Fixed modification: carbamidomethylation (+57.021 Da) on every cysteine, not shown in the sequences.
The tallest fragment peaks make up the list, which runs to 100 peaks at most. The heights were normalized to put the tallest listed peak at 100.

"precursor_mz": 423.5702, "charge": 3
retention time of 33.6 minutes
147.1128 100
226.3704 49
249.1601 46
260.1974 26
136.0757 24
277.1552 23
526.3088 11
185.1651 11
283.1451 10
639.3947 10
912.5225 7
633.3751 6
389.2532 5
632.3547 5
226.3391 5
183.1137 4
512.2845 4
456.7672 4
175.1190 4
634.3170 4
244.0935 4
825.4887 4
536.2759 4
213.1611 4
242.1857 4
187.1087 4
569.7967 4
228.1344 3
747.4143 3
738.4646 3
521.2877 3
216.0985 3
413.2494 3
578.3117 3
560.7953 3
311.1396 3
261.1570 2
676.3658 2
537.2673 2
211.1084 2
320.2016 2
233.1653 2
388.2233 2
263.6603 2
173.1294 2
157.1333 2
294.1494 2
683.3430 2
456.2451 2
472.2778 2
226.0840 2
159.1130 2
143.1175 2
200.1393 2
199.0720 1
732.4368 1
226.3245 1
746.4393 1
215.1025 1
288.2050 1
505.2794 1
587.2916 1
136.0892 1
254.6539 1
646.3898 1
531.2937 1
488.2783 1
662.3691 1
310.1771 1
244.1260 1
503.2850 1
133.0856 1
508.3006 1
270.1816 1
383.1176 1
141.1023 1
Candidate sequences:
  LNESSVLHTLR (confident, 99%)
Molecular formula: C54H93N17O18
Monoisotopic mass: 1267.6884 Da
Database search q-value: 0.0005
Source protein: Unconventional myosin-XVIIIa (MYO18A, Q92614)
Taxon: Homo sapiens
Identified fragments: y1 (175.12); y2 (288.21); y3 (389.25); y4 (526.31); y4(2+) (263.66); y5 (639.39); y5(2+) (320.20); y6 (738.46); y7 (825.49); y7(2+) (413.25); y8 (912.52); y8(2+) (456.77); y9(2+) (521.29); y10(2+) (578.31); b2 (228.13); y2-NH3(2+) (136.09); y4-H2O (508.30); y4-H2O(2+) (254.65); y9-H2O(2+) (512.28); y10-NH3(2+) (569.80); b2-NH3 (211.11); a2 (200.14)

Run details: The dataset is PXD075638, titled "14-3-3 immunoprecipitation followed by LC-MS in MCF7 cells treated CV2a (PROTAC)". This one is from Homo sapiens. Conditions of this sample: strain: MCF7; material: cells; extract: pan-14-3-3 immunoprecipitation. Protein digestion was performed with trypsin. Which instrument and fragmentation? Orbitrap Exploris 480 and HCD.